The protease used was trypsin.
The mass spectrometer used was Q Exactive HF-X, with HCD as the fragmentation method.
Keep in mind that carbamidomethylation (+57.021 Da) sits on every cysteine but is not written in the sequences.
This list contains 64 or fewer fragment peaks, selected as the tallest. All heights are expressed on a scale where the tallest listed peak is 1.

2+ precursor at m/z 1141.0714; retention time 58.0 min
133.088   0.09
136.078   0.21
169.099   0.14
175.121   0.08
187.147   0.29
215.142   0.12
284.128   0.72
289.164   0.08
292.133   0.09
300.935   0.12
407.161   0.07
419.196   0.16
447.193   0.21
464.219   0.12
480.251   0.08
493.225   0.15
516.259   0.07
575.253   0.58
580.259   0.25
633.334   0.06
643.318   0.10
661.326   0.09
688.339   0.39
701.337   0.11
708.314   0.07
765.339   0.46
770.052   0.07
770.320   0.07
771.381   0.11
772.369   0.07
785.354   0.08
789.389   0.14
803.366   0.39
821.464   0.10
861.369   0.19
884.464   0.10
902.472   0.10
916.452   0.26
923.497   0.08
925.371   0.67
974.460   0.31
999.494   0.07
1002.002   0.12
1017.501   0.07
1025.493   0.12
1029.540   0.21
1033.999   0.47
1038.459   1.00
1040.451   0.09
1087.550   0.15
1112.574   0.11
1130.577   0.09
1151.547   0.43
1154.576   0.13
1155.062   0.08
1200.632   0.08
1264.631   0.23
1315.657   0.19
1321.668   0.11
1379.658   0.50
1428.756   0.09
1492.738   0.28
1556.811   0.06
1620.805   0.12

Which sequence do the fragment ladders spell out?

The precursor ion at m/z 1141.0714 carries charge 2+, so its neutral mass is 2280.128 Da.

Start at 19.018 (water plus a proton) and follow the y series from the C-terminus:
y1 175.121: +156.103 = R
y2 289.164: +114.043 = N
y4 493.225: +204.061 = a gap that fits G + M(+15.99) (order open)
y5 580.259: +87.034 = S
y6 708.314: +128.055 = Q
y7 765.339: +57.025 = G
y8 925.371: +160.032 = C(+57.02)
y9 1038.459: +113.088 = L/I
y10 1151.547: +113.088 = L/I
y11 1264.631: +113.084 = L/I
y12 1379.658: +115.027 = D
y13 1492.738: +113.080 = L/I
y14 1620.805: +128.067 = Q
Subtract the last y ion from the whole peptide (MH+): 660.33 = an unresolved gap

b ions read from the N-terminal end; the starting point is a proton (1.007):
b2 215.142: +214.135 = a gap that fits L/I + T (order open)
b 661.326: +446.184 = an unresolved gap
b 789.389: +128.063 = Q
b 902.472: +113.083 = L/I
b 1017.501: +115.029 = D
b 1130.577: +113.076 = L/I

Together the steps give [gap 214.135][gap 446.184]QLDLLLCGQS[gap 204.061]NR, with each open stretch written as its mass. Any L could be I.

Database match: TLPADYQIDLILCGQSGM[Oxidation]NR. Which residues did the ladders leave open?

214.135 = TL (calculated 214.132)
446.184 = PADY (calculated 446.180)
204.061 = GM[Oxidation] (calculated 204.057)
Total: 2280.088 Da calculated, 2280.128 Da from the precursor.

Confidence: 99%
Fragment ions:
1038.459 → y9+
284.128 → int. PAD
925.371 → y8+
575.253 → int. PADYQ
1379.658 → y12+
1033.999 → y18++
765.339 → y7+
1151.547 → y10+
688.339 → int. PADYQI
974.460 → y9-CH4SO+
187.147 → a2+
1492.738 → y13+
580.259 → y5+
1264.631 → y11+
447.193 → int. PADY
136.078 → imm. Y
1315.657 → y12-CH4SO+
861.369 → y8-CH4SO+
1087.550 → y10-CH4SO+
493.225 → y4+
169.099 → int. PA
789.389 → b7+
1025.493 → y18-NH3++
215.142 → b2+
1002.002 → y18-CH4SO++
1620.805 → y14+
1112.574 → b10-H2O+
701.337 → y7-CH4SO+
771.381 → b7-H2O+
884.464 → b8-H2O+
902.472 → b8+
643.318 → b6-H2O+
1130.577 → b10+
292.133 → int. YQ
661.326 → b6+
1200.632 → y11-CH4SO+
175.121 → y1+
480.251 → b5-H2O+
289.164 → y2+
1017.501 → b9+
708.314 → y6+
516.259 → y5-CH4SO+
407.161 → int. DYQ
999.494 → b9-H2O+
633.334 → a6+
1556.811 → y14-CH4SO+